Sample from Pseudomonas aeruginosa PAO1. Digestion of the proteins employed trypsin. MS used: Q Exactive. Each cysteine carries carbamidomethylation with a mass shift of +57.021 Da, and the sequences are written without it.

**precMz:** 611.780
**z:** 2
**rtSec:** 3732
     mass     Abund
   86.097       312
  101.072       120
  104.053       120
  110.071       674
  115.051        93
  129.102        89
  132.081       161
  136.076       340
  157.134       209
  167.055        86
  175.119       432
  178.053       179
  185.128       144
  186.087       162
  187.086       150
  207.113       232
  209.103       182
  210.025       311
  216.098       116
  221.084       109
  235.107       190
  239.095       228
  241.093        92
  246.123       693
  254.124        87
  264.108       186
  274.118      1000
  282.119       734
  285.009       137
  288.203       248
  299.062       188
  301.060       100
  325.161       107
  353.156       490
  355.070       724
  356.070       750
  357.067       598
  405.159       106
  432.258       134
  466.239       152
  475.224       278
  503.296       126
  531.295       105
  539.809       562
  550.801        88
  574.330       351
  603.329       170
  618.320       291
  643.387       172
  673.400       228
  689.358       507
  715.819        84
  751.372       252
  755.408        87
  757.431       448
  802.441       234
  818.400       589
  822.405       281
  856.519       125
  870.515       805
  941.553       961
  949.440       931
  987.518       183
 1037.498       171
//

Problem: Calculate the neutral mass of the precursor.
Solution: Using (m/z − 1.00728) × 2, the mass is 1221.545 Da.

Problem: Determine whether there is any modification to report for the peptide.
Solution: No reportable modification.

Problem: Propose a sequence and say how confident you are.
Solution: SWMEAGEKER 99%

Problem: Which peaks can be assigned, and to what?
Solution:
m/z 175.119: y1
m/z 432.258: y3
m/z 618.320: y5
m/z 689.358: y6
m/z 818.400: y7
m/z 949.440: y8
m/z 475.224: y8++
m/z 274.118: b2
m/z 405.159: b3
m/z 246.123: a2
m/z 104.053: M immonium
Another precursor seems to contribute: SGHALNNQLLR [z=2] - b3 282.119, y2 288.203, b4 353.156, b5 466.239, y5 643.387, y6 757.431, y7 870.515, y8 941.553